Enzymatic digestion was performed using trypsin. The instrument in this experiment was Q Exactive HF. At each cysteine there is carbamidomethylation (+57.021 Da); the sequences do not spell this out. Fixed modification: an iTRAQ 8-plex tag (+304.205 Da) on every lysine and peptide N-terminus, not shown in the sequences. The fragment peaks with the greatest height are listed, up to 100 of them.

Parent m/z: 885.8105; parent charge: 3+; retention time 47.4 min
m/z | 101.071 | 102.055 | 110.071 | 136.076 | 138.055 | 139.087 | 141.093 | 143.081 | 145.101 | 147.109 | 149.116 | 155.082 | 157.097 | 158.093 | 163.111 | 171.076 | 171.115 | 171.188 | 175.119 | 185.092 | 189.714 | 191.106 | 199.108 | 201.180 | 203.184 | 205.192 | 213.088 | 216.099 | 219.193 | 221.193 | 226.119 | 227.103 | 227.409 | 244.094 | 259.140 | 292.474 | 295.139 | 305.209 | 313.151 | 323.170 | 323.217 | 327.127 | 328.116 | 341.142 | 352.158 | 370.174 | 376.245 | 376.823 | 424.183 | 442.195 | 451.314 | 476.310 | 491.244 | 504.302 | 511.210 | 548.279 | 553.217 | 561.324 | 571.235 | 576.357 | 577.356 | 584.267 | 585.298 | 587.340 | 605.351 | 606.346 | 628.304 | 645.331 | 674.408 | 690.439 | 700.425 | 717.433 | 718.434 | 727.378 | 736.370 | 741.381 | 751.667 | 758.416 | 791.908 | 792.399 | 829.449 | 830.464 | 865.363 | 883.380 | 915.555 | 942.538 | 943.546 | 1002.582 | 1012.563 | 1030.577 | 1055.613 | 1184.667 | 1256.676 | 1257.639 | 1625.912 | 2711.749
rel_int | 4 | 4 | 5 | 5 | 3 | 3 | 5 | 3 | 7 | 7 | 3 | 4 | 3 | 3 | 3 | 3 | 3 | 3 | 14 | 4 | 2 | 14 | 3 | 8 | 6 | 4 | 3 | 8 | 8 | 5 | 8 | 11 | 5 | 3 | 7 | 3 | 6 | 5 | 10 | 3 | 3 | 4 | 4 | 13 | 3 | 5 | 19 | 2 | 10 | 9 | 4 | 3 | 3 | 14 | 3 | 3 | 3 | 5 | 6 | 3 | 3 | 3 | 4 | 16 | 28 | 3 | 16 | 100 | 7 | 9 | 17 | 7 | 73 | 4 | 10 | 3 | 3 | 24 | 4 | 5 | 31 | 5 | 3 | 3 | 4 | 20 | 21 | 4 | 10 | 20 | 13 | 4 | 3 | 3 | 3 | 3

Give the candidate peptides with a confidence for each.
AQTLPQSPENTELLAIPGSQTR
ID confidence: 0.99

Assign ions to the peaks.
101.071 -> immonium Q, 102.055 -> immonium E, 155.082 -> int. PG, 157.097 -> int. SP-28, 158.093 -> y1-17, 175.119 -> y1, 185.092 -> int. SP, 199.108 -> int. PE-28, 216.099 -> int. QS, 226.119 -> int. PQ, 227.103 -> int. PE, 244.094 -> int. EN, 259.140 -> y2-17, 295.139 -> int. PQS-18, 313.151 -> int. PQS, 323.170 -> y6^2+, 341.142 -> int. PEN, 370.174 -> int. PGSQ, 376.245 -> b1, 442.195 -> int. QSPE, 476.310 -> a2, 504.302 -> b2, 548.279 -> y5, 571.235 -> int. PENTE, 577.356 -> a3, 587.340 -> b3-18, 605.351 -> b3, 628.304 -> y6-17, 645.331 -> y6, 690.439 -> a4, 700.425 -> b4-18, 718.434 -> b4, 741.381 -> y7-17, 758.416 -> y7, 829.449 -> y8, 915.555 -> a6, 942.538 -> y9, 943.546 -> b6, 1002.582 -> a7, 1012.563 -> b7-18, 1030.577 -> b7, 1055.613 -> y10, 1184.667 -> y11, 1256.676 -> b9

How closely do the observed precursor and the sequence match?
The error is -3.2 ppm relative to the theoretical m/z of 885.8133.

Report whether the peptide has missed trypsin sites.
Zero.

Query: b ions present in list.
b1, b2, b3, b4, b6, b7 and b9.

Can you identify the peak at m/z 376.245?
The peak at m/z 376.245 is b1: the first residue (A), charge 1+.